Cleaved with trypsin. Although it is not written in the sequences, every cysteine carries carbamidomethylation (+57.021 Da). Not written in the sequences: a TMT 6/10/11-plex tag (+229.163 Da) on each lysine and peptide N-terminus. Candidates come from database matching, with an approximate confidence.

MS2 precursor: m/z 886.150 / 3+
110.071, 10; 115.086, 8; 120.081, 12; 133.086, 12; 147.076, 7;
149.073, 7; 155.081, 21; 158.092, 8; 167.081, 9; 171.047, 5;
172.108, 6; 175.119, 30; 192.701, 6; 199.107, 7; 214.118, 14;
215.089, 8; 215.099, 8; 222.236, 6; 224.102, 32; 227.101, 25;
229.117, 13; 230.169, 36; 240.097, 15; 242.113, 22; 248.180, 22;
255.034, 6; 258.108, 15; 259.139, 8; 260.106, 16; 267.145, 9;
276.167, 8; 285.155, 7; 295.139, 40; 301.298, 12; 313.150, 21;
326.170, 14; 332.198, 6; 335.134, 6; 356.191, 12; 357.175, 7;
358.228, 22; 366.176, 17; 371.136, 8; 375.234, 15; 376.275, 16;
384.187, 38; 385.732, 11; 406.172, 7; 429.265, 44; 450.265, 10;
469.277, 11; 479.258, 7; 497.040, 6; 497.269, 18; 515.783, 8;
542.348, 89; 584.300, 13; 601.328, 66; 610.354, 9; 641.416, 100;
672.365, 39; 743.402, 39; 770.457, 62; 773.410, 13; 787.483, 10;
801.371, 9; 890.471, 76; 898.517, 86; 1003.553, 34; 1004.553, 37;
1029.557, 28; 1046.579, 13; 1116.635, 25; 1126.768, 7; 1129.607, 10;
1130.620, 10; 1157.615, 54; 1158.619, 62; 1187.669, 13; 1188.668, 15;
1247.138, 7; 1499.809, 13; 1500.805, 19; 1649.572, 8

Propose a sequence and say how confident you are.
QALVEQMQPGSAALIFAAPEVTR [almost certain]

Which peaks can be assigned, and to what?
imm. F (120.081), int(PG) (155.081), y1-NH3+ (158.092), y1+ (175.119), int(PE-CO) (199.107), int(PGS-H2O) (224.102), int(PE) (227.101), int(VE) (229.117), cleaved tag (230.169), int(EQ-H2O) (240.097), int(PGS) (242.113), int(EQ) (258.108), y2-NH3+ (259.139), int(QM) (260.106), y2+ (276.167), int(PGSA) (313.150), int(PEV) (326.170), int(IFA) (332.198), int(VEQ) (357.175), b1+ (358.228), y3+ (375.234), int(PGSAA) (384.187), b2+ (429.265), int(PGSAAL) (497.269), b3+ (542.348), y5-NH3+ (584.300), y5+ (601.328), b4+ (641.416), y6+ (672.365), y7+ (743.402), b5+ (770.457), y8+ (890.471), b6+ (898.517), y9+ (1003.553), y9+ isotope (1004.553), b7+ (1029.557), y10+ (1116.635), b8+ (1157.615), b8+ isotope (1158.619), y11+ (1187.669), y11+ isotope (1188.668), y15+ (1499.809), y15+ isotope (1500.805)